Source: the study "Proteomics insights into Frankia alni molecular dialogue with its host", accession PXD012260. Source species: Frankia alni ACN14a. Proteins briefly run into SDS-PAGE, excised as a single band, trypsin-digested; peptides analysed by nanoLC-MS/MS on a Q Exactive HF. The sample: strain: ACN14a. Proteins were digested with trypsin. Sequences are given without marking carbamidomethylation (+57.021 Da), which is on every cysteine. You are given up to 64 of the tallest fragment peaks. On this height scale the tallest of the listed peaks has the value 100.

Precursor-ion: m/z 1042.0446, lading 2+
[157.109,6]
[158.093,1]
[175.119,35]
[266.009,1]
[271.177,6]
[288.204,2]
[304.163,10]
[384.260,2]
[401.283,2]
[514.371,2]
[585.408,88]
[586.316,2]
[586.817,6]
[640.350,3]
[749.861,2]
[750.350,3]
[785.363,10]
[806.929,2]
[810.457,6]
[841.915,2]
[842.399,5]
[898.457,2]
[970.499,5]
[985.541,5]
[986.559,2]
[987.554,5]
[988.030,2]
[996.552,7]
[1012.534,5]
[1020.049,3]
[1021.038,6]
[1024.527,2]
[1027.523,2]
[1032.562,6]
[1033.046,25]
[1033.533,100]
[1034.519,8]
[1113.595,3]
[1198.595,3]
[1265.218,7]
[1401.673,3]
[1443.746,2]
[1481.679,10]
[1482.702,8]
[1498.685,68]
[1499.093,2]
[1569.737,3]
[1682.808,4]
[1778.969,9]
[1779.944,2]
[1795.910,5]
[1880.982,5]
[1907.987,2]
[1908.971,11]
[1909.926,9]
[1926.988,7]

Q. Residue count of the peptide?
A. 23 amino acid residues.

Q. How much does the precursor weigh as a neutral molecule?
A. A neutral mass of 2082.075 Da follows from (m/z − 1.00728) × 2.

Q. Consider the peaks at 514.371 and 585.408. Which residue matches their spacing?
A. Peak-to-peak difference 71.037; matches alanine (A), residue mass 71.037.

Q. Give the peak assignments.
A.
175.12  y(1)
288.20  y(2)
401.28  y(3)
514.37  y(4)
585.41  y(5)
1113.60  y(12)
1443.75  y(15)
1926.99  y(22)
640.35  b(8)
810.46  b(10)
970.50  b(11)
1027.52  b(12)
1198.60  b(15)
1498.69  b(18)
1569.74  b(19)
785.36  b(19)^2
1682.81  b(20)
841.92  b(20)^2
1795.91  b(21)
898.46  b(21)^2
1908.97  b(22)
157.11  y(1)-H2O
158.09  y(1)-NH3
271.18  y(2)-NH3
384.26  y(3)-NH3
1909.93  y(22)-NH3
1481.68  b(18)-NH3
1880.98  a(22)
1033.05  precursor-H2O^2
1033.53  precursor-NH3^2

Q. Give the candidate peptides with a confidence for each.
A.
* RGGGIGAAGLCGGGGQGDALILR [high, 99%]